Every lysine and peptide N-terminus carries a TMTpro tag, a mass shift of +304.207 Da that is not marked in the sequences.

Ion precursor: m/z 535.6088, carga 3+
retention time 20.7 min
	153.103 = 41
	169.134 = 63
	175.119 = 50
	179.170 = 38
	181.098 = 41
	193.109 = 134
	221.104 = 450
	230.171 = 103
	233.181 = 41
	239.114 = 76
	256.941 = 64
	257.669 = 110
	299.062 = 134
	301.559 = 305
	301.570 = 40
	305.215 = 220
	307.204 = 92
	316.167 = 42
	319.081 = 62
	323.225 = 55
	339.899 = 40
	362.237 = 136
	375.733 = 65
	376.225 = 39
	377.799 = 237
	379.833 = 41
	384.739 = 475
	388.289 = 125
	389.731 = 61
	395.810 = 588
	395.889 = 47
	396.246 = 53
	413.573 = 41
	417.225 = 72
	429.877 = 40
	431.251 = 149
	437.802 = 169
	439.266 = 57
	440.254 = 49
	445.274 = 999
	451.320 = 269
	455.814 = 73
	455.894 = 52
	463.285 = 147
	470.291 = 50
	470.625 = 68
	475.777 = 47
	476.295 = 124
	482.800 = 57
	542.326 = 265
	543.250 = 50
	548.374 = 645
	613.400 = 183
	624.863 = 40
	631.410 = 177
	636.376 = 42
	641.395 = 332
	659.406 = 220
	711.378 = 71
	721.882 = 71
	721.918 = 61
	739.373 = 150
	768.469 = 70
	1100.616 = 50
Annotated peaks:
451.320 y_1
548.374 y_2
362.237 b_1
543.250 b_2
739.373 b_4
631.410 y_3-H3PO4
711.378 y_3-H2O
768.469 y_4-H3PO4
384.739 y_4-H3PO4^2
482.800 y_6-H3PO4^2
445.274 b_2-H3PO4
542.326 b_3-H3PO4
641.395 b_4-H3PO4
389.731 b_5-H3PO4^2
319.081 internal HT(ph)
305.215 whole tag
Peptide candidates:
- GT(ph)PVHT(ph)PK - very strong
Modifications: phosphorylation on T2 and phosphorylation on T6 | Calculated mass: 1603.8022 Da | Precursor error: +1.5 ppm | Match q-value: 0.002 | From protein: Serine/threonine-protein kinase BRSK2 (Brsk2, Q69Z98) | Organism: Mus musculus | Stretches of unproven order: P3-V4, H5-T6

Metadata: The sample is from Mus musculus. Sample conditions: material: brain. Cleavage enzyme: trypsin. Acquisition: HCD on Q Exactive HF.